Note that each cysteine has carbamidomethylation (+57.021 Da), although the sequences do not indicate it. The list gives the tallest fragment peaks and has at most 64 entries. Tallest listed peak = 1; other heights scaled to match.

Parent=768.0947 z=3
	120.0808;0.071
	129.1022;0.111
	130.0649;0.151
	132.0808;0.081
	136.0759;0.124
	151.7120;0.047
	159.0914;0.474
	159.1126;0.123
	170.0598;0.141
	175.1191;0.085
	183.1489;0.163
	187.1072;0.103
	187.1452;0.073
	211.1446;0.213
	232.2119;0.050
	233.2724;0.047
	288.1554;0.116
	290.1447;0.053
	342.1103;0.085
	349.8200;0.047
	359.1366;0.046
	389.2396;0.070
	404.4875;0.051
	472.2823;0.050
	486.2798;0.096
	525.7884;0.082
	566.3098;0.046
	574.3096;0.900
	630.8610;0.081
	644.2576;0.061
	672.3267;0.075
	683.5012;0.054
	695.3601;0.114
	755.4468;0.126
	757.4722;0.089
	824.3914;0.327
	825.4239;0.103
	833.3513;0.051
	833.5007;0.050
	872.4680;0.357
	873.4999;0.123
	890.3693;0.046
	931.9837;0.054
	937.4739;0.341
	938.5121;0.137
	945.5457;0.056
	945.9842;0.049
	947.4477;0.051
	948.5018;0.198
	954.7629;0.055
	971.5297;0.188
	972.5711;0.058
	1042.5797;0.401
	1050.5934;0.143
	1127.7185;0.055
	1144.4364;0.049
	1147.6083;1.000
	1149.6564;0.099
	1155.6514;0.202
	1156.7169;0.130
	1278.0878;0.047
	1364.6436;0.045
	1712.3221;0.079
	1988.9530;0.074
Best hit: SVTLKDLDVALPIIENYKDR (very high)
Modified residues: none | Elemental formula: C103H172N26O33 | Theoretical neutral mass: 2301.2580 Da | Precursor mass error: +1.8 ppm | From protein: Deoxyribonuclease TATDN3 (TATDN3, Q17R31) | Protein positions: 82-101 | Species: Homo sapiens | Observed mass: 2301.262 Da | Order taken from the database: S1-V2, L4-D8, N16-K18
Peak identities:
	120.0808;0.071 unassigned
	129.1022;0.111 unassigned
	130.0649;0.151 unassigned
	132.0808;0.081 unassigned
	136.0759;0.124 imm. Y
	151.7120;0.047 unassigned
	159.0914;0.474 unassigned
	159.1126;0.123 a2
	170.0598;0.141 unassigned
	175.1191;0.085 y1
	183.1489;0.163 int. LP-CO
	187.1072;0.103 b2
	187.1452;0.073 unassigned
	211.1446;0.213 int. LP
	232.2119;0.050 unassigned
	233.2724;0.047 unassigned
	288.1554;0.116 b3
	290.1447;0.053 y2
	342.1103;0.085 unassigned
	349.8200;0.047 unassigned
	359.1366;0.046 unassigned
	389.2396;0.070 unassigned
	404.4875;0.051 unassigned
	472.2823;0.050 unassigned
	486.2798;0.096 b9++
	525.7884;0.082 y8++
	566.3098;0.046 unassigned
	574.3096;0.900 y9++
	630.8610;0.081 y10++
	644.2576;0.061 unassigned
	672.3267;0.075 unassigned
	683.5012;0.054 unassigned
	695.3601;0.114 y5
	755.4468;0.126 unassigned
	757.4722;0.089 unassigned
	824.3914;0.327 y6
	825.4239;0.103 unassigned
	833.3513;0.051 unassigned
	833.5007;0.050 unassigned
	872.4680;0.357 b8
	873.4999;0.123 unassigned
	890.3693;0.046 unassigned
	931.9837;0.054 unassigned
	937.4739;0.341 y7
	938.5121;0.137 unassigned
	945.5457;0.056 unassigned
	945.9842;0.049 unassigned
	947.4477;0.051 unassigned
	948.5018;0.198 unassigned
	954.7629;0.055 unassigned
	971.5297;0.188 b9
	972.5711;0.058 unassigned
	1042.5797;0.401 b10
	1050.5934;0.143 unassigned
	1127.7185;0.055 unassigned
	1144.4364;0.049 unassigned
	1147.6083;1.000 y9
	1149.6564;0.099 unassigned
	1155.6514;0.202 b11
	1156.7169;0.130 unassigned
	1278.0878;0.047 unassigned
	1364.6436;0.045 unassigned
	1712.3221;0.079 unassigned
	1988.9530;0.074 unassigned

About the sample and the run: The sample under study is from Homo sapiens. Cleavage enzyme: trypsin. Note that fragmentation was by HCD.